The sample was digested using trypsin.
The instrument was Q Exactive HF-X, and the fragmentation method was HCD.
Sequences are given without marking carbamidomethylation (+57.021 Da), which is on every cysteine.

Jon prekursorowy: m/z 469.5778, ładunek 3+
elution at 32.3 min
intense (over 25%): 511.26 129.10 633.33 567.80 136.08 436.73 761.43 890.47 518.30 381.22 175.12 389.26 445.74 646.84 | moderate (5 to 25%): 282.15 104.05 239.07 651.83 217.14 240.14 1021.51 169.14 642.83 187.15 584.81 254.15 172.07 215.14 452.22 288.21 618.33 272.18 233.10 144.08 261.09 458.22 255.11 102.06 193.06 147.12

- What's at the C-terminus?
  Arginine (R).

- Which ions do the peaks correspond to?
  y1 (175.12) | y2 (288.21) | y3 (389.26) | y4 (518.30) | y5 (633.33) | y6 (761.43) | y6++ (381.22) | y7 (890.47) | y7++ (445.74) | y8 (1021.51) | y8++ (511.26) | y9++ (567.80) | y10++ (618.33) | y11++ (646.84) | b2 (172.07) | y7-H2O++ (436.73) | b3-H2O (255.11) | a2 (144.08) | internal-TL-CO (187.15) | internal-TL (215.14) | internal-ME-CO (233.10) | internal-ME (261.09) | imm E (102.06) | imm M (104.05)

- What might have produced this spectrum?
  NGTLMEKDETIR (prob. 0.99)